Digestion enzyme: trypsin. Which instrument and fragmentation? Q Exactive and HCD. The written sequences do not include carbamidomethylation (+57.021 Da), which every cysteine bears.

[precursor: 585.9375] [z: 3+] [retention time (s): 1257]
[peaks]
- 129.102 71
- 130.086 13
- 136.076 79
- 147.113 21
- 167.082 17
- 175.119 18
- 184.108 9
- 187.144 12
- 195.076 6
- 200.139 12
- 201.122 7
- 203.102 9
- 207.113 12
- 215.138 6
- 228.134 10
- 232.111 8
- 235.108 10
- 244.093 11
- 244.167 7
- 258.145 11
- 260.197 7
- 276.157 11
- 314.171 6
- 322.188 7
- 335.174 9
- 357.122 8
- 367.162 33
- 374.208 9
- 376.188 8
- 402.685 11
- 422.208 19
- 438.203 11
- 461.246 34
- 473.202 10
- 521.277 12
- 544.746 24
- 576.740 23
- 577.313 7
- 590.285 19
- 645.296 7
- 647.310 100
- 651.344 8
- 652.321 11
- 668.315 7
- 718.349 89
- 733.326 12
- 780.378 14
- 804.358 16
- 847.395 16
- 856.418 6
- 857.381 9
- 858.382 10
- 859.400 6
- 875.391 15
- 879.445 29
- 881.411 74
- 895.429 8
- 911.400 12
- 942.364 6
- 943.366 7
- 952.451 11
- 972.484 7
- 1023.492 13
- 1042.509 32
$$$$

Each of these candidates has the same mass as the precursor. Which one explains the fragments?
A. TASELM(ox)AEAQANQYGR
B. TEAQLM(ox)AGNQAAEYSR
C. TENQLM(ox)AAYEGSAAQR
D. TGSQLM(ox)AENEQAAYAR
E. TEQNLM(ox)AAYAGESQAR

Candidate E, TEQNLM(ox)AAYAGESQAR.

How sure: 0.99
Fragment ions: 136.076 (Y immonium), 175.119 (y1), 200.139 (int(NL-CO)), 203.102 (a2), 207.113 (int(AY-CO)), 228.134 (int(NL)), 235.108 (int(AY)), 374.208 (y3), 461.246 (y4), 473.202 (b4), 590.285 (y5), 647.310 (y6), 718.349 (y7), 733.326 (b6), 804.358 (b7), 847.395 (a8), 857.381 (b8-H2O), 858.382 (b8-H2O isotope), 875.391 (b8), 881.411 (y8), 952.451 (y9), 1023.492 (y10)